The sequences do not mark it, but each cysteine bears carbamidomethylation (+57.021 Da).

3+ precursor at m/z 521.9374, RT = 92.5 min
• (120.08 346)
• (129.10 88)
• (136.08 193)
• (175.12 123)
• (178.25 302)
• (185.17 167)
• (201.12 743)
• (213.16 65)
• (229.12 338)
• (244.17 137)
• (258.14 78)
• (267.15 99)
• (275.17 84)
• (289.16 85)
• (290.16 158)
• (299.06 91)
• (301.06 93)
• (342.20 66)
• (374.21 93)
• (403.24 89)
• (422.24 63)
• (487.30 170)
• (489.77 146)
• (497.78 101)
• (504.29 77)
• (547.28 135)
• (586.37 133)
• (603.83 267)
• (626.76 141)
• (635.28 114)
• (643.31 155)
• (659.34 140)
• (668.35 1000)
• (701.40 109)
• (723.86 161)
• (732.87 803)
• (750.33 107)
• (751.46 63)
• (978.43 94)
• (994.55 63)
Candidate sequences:
1) VEELDAAIDVLQAR and a sodium ion in place of a proton (+21.982 Da), position not fixed by the fragments (prob. 90%)
Species: Moorella thermoacetica
Explained peaks:
175.12 y1
185.17 int. VL-28
201.12 a2
213.16 int. VL
229.12 b2
374.21 y3
487.30 y4
547.28 y10^2
586.37 y5
603.83 y11^2
659.34 y12-18^2
668.35 y12^2
701.40 y6
723.86 y13-18^2
732.87 y13^2
750.33 b7
978.43 b9

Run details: Derived from Moorella thermoacetica ATCC 39073. Proteins extracted with 1% SDS and 8 M urea, sonicated, trypsin digested, C18 spin column cleanup; EASY-nano-LC 1200 coupled to Orbitrap Fusion Lumos, DDA, label-free. Sample details: strain: ATCC 39073. enzyme=trypsin. Instrument: Orbitrap Fusion Lumos, HCD.